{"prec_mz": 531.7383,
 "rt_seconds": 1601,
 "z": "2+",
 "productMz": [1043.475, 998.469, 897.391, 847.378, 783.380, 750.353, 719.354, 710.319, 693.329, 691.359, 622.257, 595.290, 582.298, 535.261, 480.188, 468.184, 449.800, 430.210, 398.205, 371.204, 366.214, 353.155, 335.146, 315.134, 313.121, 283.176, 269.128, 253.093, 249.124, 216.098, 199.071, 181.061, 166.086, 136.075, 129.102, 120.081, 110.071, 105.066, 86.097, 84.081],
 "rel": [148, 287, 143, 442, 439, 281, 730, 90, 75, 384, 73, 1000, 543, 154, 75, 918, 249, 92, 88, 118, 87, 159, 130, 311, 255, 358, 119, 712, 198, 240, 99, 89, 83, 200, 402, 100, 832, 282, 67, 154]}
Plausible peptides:
#1 SQHDPGKM(ox)F (99%)
Modifications: oxidation on M8
Chemical formula: C45H67N13O15S
Calculated monoisotopic mass: 1061.4600 Da
Error: +1.9 ppm
Cleavages seen: 6 of 8
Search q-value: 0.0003
Source protein: RNA-binding protein Musashi homolog 2 (MSI2, Q96DH6)
Order taken from the database: S1-Q2, P5-G6
Ions assigned: 166.086 = y1, 313.121 = y2, 595.290 = y5, 710.319 = y6, 847.378 = y7, 216.098 = b2, 353.155 = b3, 468.184 = b4, 622.257 = b6, 750.353 = b7, 897.391 = b8, 249.124 = y2-CH4SO, 783.380 = y7-CH4SO, 199.071 = b2-NH3, 335.146 = b3-H2O, 253.093 = int HD, 283.176 = int PGK, 398.205 = int DPGK, 430.210 = int PGKM(ox), 84.081 = imm K-NH3, 110.071 = imm H, 120.081 = imm F

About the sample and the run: Sampled organism(s): Homo sapiens. Sample conditions: extract: MHC class I immunoprecipitated peptides. Keep in mind that nobody digested this sample with a protease before measuring it. The spectra were recorded on orbitrap.